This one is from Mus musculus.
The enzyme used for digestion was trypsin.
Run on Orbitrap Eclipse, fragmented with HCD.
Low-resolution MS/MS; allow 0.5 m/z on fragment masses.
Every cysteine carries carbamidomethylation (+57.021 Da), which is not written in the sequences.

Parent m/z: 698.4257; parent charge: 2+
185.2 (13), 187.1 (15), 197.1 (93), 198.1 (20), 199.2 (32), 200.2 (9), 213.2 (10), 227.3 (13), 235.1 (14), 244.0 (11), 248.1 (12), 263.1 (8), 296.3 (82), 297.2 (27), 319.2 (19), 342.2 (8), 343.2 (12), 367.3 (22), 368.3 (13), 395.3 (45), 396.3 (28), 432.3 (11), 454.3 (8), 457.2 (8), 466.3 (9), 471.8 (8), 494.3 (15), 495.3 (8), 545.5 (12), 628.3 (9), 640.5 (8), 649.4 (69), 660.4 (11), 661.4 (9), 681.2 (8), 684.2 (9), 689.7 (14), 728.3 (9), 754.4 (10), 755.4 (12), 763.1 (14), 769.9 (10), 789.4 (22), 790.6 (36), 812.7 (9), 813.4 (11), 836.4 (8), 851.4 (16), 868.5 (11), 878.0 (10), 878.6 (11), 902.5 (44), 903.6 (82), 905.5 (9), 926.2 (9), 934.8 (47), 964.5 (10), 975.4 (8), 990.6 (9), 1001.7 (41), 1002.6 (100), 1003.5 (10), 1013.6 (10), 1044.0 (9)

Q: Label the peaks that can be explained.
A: 248.1: y2 +TK, 319.2: y3 +A, 432.3: y4 +L, 545.5: y5 +I, 660.4: y6 +D, 789.4: y7 +E, 902.5: y8 +L, 1001.7: y9 +V, 197.1: b2 +VP, 296.3: b3 +V, 395.3: b4 +V, 494.3: b5 +V, 851.4: b8 +LED, 964.5: b9 +I, 367.3: a4, 466.3: a5

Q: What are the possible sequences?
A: VPVVVLEDILATK [99%]

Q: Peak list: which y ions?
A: y2, y3, y4, y5, y6, y7, y8 and y9.

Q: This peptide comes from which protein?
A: Chromatin assembly factor 1 subunit A (Chaf1a, Q9QWF0), residues 221 to 233.